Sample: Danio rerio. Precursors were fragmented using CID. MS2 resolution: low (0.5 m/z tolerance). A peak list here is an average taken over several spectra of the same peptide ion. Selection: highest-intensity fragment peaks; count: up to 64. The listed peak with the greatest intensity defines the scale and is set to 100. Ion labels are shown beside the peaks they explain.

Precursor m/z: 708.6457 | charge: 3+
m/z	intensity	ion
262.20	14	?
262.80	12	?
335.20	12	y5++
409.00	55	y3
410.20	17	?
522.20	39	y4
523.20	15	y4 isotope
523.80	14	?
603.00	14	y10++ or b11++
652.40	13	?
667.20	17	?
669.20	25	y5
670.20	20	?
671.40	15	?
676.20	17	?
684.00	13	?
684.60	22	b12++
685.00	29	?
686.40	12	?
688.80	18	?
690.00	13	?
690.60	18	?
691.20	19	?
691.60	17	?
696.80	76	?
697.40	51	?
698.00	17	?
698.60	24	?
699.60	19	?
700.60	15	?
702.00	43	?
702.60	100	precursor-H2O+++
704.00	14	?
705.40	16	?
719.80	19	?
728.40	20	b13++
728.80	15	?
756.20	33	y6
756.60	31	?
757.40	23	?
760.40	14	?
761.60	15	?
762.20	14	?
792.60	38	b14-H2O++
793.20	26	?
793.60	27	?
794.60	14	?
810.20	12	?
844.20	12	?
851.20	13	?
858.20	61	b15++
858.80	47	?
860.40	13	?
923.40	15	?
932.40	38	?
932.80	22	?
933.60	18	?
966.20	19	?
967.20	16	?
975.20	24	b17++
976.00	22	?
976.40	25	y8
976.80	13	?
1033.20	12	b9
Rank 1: ELDEDGTC(cam)LDGYSFIFSR
Conf.: confident, 99%
Molecular formula: C92H134N22O34S
Theoretical neutral mass: 2122.9154 Da
Share of listed intensity explained: 33%
Bonds covered: 7 of 17